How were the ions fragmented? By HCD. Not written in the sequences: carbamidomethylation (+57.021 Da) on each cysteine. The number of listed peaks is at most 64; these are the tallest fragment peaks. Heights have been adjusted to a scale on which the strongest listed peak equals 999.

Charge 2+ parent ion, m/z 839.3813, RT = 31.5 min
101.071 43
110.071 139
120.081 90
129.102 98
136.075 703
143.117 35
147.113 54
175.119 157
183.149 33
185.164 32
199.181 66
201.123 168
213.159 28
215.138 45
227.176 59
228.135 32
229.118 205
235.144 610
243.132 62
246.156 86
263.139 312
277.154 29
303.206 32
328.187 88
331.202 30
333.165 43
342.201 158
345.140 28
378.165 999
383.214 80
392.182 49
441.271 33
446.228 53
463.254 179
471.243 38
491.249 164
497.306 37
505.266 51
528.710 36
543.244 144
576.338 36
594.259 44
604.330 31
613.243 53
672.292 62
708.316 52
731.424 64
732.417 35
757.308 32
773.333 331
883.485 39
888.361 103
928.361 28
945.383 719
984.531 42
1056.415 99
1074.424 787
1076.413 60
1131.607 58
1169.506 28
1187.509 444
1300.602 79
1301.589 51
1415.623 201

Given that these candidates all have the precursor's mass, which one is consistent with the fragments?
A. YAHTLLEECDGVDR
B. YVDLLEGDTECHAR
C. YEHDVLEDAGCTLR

YVDLLEGDTECHAR, labeled B.

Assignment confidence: 99%
Annotation: 110.07 = immonium H; 136.08 = immonium Y; 175.12 = y1+; 199.18 = int LL-CO; 201.12 = int DL-CO; 215.14 = int LE-CO; 227.18 = int LL; 229.12 = int DL; 235.14 = a2+; 243.13 = int LE; 246.16 = y2+; 263.14 = b2+; 328.19 = int VDL; 342.20 = int DLL; 378.17 = b3+; 383.21 = y3+; 441.27 = int VDLL; 463.25 = a4+; 471.24 = int DLLE; 491.25 = b4+; 528.71 = y9-H2O++; 543.24 = y4+; 576.34 = a5+; 594.26 = y10++; 604.33 = b5+; 672.29 = y5+; 708.32 = y12++; 773.33 = y6+; 888.36 = y7+; 928.36 = y8-NH3+; 945.38 = y8+; 1056.42 = y9-H2O+; 1074.42 = y9+; 1169.51 = y10-H2O+; 1187.51 = y10+; 1300.60 = y11+; 1415.62 = y12+